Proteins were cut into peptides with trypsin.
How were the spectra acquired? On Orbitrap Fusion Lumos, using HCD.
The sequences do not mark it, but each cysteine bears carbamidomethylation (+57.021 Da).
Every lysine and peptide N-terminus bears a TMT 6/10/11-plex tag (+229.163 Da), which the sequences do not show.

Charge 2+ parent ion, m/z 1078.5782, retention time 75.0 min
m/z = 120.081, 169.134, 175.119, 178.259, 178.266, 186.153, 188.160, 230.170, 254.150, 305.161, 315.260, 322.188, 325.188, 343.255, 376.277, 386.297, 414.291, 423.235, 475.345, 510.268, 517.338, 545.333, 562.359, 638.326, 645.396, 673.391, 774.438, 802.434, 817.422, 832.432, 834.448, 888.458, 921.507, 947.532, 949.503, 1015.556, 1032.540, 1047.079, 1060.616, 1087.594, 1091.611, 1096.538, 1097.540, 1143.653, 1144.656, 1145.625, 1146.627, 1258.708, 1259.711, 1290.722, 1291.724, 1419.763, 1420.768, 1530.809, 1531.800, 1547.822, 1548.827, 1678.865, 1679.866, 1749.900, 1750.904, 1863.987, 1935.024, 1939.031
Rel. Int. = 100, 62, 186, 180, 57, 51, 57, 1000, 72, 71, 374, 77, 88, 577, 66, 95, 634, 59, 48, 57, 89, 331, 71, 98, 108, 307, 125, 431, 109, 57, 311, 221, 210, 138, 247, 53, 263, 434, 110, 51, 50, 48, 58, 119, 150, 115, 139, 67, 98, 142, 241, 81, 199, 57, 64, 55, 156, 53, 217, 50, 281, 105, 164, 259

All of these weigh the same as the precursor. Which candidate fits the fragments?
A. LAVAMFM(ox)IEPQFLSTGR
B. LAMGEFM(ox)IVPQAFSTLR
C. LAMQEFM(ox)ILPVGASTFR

C, LAMQEFM(ox)ILPVGASTFR. Matches among the b and y ions: 3 for A, 4 for B and 16 for C.

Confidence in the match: very high, 99%
Fragment matches: cleaved tag 230.170, b2 414.291, b1 343.255, b5 802.434, a1 315.260, b3 545.333, y8 834.448, b4 673.391, b7-64 1032.540, b6 949.503, a6 921.507, y1 175.119, y11-64+i 1144.656, y12-64 1290.722, b8-64+i 1146.627, y9 947.532, a5 774.438, y11-64 1143.653, b8-64 1145.625, y10 1060.616, y8-17 817.422, a4 645.396, imm F 120.081, y6 638.326, b9-64+i 1259.711, a2 386.297, a3 517.338, PVGA internal 325.188, b10 1419.763, y2 322.188, PVG internal 254.150, y2-17 305.161, b9-64 1258.708, y3 423.235, b7+i 1097.540, y4 510.268, y14-64 1547.822, y15-64 1678.865, y16-64 1749.900, b7 1096.538